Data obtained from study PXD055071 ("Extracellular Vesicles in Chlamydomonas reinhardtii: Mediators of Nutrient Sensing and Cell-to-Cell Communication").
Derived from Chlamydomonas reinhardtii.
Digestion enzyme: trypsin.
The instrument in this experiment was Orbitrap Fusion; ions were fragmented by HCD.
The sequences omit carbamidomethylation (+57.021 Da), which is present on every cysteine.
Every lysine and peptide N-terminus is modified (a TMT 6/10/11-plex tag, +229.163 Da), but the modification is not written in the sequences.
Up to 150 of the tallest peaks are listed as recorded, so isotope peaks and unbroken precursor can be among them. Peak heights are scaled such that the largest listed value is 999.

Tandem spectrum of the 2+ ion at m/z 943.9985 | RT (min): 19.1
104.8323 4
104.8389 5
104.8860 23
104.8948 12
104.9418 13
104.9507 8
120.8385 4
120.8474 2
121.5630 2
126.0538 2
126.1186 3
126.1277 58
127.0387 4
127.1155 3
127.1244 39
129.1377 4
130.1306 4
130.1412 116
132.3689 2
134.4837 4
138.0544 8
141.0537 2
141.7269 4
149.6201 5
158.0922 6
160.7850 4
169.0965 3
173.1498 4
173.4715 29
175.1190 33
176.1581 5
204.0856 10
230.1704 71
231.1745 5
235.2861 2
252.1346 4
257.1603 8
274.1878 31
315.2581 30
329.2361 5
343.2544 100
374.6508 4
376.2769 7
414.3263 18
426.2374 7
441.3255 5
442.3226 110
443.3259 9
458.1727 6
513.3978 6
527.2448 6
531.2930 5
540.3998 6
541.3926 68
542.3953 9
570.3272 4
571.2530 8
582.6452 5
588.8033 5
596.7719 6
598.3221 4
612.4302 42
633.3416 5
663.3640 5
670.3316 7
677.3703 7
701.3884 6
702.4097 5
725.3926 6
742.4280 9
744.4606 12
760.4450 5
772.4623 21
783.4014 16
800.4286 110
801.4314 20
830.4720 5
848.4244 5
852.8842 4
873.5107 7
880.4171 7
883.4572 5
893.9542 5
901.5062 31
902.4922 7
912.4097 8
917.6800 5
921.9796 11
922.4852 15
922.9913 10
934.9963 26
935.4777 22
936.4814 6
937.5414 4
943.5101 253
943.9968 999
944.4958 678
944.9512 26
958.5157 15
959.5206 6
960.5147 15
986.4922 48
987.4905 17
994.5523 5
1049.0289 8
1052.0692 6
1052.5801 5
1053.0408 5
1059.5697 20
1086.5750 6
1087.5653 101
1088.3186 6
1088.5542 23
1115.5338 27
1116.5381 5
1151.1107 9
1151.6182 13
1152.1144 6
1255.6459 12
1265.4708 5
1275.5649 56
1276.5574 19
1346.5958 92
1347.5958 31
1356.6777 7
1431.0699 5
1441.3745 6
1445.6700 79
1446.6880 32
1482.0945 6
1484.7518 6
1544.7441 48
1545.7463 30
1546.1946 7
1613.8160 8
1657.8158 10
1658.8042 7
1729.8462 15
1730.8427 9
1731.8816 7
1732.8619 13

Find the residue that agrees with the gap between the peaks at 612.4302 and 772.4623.
Gap 160.0321: cysteine (C) with carbamidomethylation, residue mass 160.0306.

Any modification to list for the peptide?
Negative.

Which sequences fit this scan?
LVVACEGEPATQEVR, 99%

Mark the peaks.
[(943.9968, "prec^2"), (944.4958, "prec^2 13C"), (130.1412, "tag reporter"), (442.3226, "b2"), (800.4286, "y7"), (1087.5653, "b8"), (343.2544, "b1"), (1346.5958, "y12"), (1445.6700, "y13"), (230.1704, "intact tag"), (541.3926, "b3"), (126.1277, "tag reporter"), (1275.5649, "y11"), (986.4922, "y9"), (1544.7441, "y14"), (612.4302, "b4"), (127.1244, "tag reporter"), (175.1190, "y1"), (274.1878, "y2"), (901.5062, "b6"), (1347.5958, "y12 13C"), (315.2581, "a1"), (1545.7463, "y14 13C"), (1115.5338, "y10"), (934.9963, "prec-18^2"), (935.4777, "prec-17^2"), (772.4623, "b5"), (801.4314, "y7 13C"), (1059.5697, "a8"), (1276.5574, "y11 13C"), (414.3263, "a2"), (987.4905, "y9 13C"), (783.4014, "y7-17"), (958.5157, "b7"), (744.4606, "a5"), (1255.6459, "b10"), (542.3953, "b3 13C"), (443.3259, "b2 13C"), (257.1603, "y2-17"), (1613.8160, "b13"), (873.5107, "a6"), (513.3978, "a3"), (1484.7518, "b12"), (527.2448, "int PATQE"), (959.5206, "b7 13C"), (158.0922, "y1-17"), (531.2930, "y4"), (231.1745, "intact tag 13C"), (1116.5381, "y10 13C"), (129.1377, "tag reporter"), (130.1306, "tag reporter"), (126.1186, "tag reporter"), (169.0965, "int PA")]

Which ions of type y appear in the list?
y1, y2, y4, y7, y9, y10, y11, y12, y13 and y14.

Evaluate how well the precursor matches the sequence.
The computed m/z is 943.9958; the error is therefore +2.9 ppm.

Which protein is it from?
Choice-of-anchor I domain-containing protein (CHLRE_08g359300v5, A8JGF3), residues 182 to 196.

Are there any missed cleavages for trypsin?
Count: 0.